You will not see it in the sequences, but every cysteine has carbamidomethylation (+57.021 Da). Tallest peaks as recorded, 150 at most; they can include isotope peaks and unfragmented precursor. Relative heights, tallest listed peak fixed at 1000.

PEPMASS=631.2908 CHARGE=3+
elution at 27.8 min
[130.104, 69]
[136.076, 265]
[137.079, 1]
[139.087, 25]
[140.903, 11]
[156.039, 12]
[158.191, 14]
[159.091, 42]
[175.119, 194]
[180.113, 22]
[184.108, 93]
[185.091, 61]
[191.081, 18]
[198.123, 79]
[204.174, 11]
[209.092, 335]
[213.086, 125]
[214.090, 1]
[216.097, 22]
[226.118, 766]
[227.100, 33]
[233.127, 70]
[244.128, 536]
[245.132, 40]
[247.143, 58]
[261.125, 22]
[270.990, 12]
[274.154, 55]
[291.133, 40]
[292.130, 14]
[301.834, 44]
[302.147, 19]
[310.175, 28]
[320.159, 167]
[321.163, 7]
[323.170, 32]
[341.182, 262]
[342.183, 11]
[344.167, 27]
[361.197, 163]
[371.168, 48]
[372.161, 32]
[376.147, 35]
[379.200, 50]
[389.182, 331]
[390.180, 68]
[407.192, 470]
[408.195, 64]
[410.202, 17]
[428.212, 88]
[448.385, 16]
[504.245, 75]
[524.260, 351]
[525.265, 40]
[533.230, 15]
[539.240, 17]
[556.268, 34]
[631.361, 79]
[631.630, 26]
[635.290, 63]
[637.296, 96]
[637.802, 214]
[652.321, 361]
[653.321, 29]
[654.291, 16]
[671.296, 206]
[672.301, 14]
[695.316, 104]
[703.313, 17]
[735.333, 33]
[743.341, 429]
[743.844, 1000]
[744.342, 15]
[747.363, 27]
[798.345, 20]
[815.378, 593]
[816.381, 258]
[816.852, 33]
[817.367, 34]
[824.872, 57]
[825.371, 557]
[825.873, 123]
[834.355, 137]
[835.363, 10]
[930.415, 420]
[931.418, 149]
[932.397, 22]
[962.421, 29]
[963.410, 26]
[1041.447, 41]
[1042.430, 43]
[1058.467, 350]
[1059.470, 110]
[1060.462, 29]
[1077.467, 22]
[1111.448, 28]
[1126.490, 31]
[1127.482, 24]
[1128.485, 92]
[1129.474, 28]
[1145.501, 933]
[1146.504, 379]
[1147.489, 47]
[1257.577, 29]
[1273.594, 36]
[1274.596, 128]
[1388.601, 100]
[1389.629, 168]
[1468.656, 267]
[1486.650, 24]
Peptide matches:
1. DKYPDKSQDYQYWR [0.99]
Molecular formula: C86H118N22O27
Protein's organism: Sordaria macrospora
Precursor neutral mass: 1890.851 Da
Order not shown by the fragments: D1-K2
Matched peaks: 136.076 (immonium Y), 137.079 (immonium Y M+1), 159.091 (immonium W), 175.119 (y1), 185.091 (int. PD-CO), 213.086 (int. PD), 214.090 (int. PD M+1), 216.097 (int. SQ), 226.118 (b2-H2O), 227.100 (b2-NH3), 233.127 (int. YP-CO), 244.128 (b2), 245.132 (b2 M+1), 261.125 (int. YP), 292.130 (int. YQ), 341.182 (int. PDK), 342.183 (int. PDK M+1), 344.167 (y2-NH3), 361.197 (y2), 376.147 (int. YPD), 379.200 (a3), 389.182 (b3-H2O), 407.192 (b3), 408.195 (b3 M+1), 428.212 (int. PDKS), 504.245 (b4), 524.260 (y3), 525.265 (y3 M+1), 539.240 (b9^2), 556.268 (int. PDKSQ), 635.290 (y4-NH3), 637.296 (y9^2), 652.321 (y4), 653.321 (y4 M+1), 671.296 (int. PDKSQD), 672.301 (int. PDKSQD M+1), 743.341 (y11^2), 747.363 (b6), 815.378 (y5), 816.381 (y5 M+1), 817.367 (b7-NH3), 824.872 (y12^2), 930.415 (y6), 931.418 (y6 M+1), 1041.447 (y7-NH3), 1058.467 (y7), 1059.470 (y7 M+1), 1128.485 (y8-NH3), 1145.501 (y8), 1146.504 (y8 M+1), 1273.594 (y9), 1468.656 (y11-NH3)

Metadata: The sample under study is from Sordaria macrospora. Conditions of this sample: strain: R19027 (wild type); genotype: wild type; genome: PRJNA391581; material: mycelium; time: 7 days; medium: BMM liquid medium; method: trypsin digestion, pH 8. Protein cleavage by trypsin.